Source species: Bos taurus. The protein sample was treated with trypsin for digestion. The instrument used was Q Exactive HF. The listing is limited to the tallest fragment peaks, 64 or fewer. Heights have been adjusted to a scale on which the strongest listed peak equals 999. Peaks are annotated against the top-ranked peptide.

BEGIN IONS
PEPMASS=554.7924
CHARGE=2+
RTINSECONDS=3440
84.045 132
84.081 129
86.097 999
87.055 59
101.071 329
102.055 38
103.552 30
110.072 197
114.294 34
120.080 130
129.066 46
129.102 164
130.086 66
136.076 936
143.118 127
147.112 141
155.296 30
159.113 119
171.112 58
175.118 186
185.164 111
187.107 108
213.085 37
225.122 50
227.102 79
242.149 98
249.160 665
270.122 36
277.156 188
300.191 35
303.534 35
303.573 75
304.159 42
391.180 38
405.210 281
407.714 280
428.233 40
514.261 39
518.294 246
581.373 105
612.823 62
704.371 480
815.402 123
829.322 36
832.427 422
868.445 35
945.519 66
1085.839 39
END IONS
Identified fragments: {"86.097": "immonium L/I", "136.076": "immonium Y", "249.160": "a2", "704.371": "b5", "832.427": "y6", "101.071": "immonium Q", "405.210": "b3", "407.714": "y6-H2O²⁺", "518.294": "y4", "277.156": "b2", "175.118": "y1", "84.045": "immonium E-H2O", "815.402": "y6-NH3", "242.149": "int. LQ", "945.519": "y7", "304.159": "y2", "102.055": "immonium E"}
Matches:
1. YLQWLTER, 99%
Molecular formula: C52H77N13O14 | Mass error: -0.9 ppm | Explained intensity: 71% | Backbone bonds with an ion: 7 of 7 | Order taken from the database: none